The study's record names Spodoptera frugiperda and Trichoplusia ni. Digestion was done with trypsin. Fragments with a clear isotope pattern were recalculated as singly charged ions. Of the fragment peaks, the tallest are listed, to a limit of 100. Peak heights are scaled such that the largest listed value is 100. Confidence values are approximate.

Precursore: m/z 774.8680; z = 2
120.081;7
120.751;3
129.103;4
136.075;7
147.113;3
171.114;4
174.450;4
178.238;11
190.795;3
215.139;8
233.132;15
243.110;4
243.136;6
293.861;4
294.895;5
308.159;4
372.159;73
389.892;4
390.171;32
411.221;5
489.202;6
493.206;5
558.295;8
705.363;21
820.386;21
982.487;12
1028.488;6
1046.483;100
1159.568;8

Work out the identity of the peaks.
y1 147.113
y3 411.221
y4 558.295
y5 705.363
y6 820.386
y8 1046.483
y9 1159.568
b2 243.136
b3 390.171
y1-H2O 129.103
y8-H2O 1028.488
b3-H2O 372.159
a2 215.139
internal PEN(deam)F 489.202
F immonium 120.081
Y immonium 136.075

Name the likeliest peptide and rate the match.
ELM(ox)LPEN(deam)FFTYK
Match confidence: very high, 99%
Competing matches: none in contention